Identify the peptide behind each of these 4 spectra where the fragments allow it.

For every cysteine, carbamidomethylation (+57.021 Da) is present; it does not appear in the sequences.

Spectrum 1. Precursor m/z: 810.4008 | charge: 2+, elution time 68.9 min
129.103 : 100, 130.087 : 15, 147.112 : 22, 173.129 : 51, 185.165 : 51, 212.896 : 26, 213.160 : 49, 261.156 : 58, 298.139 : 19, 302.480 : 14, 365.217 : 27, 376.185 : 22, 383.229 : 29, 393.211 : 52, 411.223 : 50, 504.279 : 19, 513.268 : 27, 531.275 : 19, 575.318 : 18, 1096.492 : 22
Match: [Gln->pyro-Glu]-QVSLLDQDYAKDNK, confident, 99%
Matched intensity: 62%
Protein: Elongation factor Ts (tsf, A0A4Y3QPW3)
Observed mass: 1618.787 Da
Ions assigned: y1 147.112; y2 261.156; y3 376.185; y4 504.279; y5 575.318; y9 1096.492; b3 298.139; b4 411.223; y1-H2O 129.103; y1-NH3 130.087; b4-H2O 393.211; a4 383.229

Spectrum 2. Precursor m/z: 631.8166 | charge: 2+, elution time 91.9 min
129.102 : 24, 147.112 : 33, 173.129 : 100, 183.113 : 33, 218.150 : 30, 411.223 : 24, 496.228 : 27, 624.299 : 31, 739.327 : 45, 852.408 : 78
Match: [Gln->pyro-Glu]-QVSLLDQDYAK, confident, 99%
Matched intensity: 70%
Protein: Elongation factor Ts (tsf, A0A4Y3QPW3)
Observed mass: 1261.619 Da
Ions assigned: y1 147.112; y2 218.150; y5 624.299; y6 739.327; y7 852.408; b4 411.223; y1-H2O 129.102; a2 183.113

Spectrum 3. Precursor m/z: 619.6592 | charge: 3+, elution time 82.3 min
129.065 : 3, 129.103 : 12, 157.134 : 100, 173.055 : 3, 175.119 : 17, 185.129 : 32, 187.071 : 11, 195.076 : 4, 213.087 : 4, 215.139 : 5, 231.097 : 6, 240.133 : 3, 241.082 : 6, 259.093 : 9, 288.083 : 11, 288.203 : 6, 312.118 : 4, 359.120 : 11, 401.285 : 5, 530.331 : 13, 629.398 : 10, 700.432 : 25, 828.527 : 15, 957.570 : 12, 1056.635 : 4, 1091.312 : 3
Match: ALEEADGDVEKAVEILR, confident, 99%
Matched intensity: 88%
Protein: Elongation factor Ts (tsf, A0A4Y3QPW3)
Observed mass: 1855.956 Da
Ions assigned: y1 175.119; y2 288.203; y3 401.285; y4 530.331; y5 629.398; y6 700.432; y7 828.527; y8 957.570; y9 1056.635; b2 185.129; a2 157.134; internal DG 173.055; internal AD 187.071; internal EE-CO 231.097; internal EE-H2O 241.082; internal EE 259.093; internal DGD 288.083; internal ADGD 359.120

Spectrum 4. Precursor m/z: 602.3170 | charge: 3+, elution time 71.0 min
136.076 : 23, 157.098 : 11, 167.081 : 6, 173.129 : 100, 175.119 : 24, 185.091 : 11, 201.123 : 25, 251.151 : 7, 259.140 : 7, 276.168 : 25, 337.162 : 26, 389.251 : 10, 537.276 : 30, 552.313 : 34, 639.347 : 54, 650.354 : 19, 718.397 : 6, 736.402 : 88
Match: SIAQHISFANPSYLTR, tentative, 50%; alternatively SLAQHISFANPSYLTR, tentative, 50%
Observed mass: 1803.929 Da
Ions assigned for the first candidate: y1 175.119; y2 276.168; y3 389.251; y4 552.313; y5 639.347; y6 736.402; b2 201.123; b5 537.276; b6 650.354; y2-NH3 259.140; y6-H2O 718.397; a2 173.129; internal PS-CO 157.098; internal PS-H2O 167.081; internal PS 185.091; internal HI 251.151; internal AQH 337.162; Y immonium 136.076

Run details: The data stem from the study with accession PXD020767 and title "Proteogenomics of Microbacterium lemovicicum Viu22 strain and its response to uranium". The sample comes from Microbacterium sp. LEw-1055. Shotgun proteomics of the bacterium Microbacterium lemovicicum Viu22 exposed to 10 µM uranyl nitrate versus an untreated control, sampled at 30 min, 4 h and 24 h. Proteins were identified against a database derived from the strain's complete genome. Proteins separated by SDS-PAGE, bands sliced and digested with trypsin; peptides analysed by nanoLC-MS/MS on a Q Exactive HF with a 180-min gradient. The digest was prepared with trypsin. MS instrument: Q Exactive HF.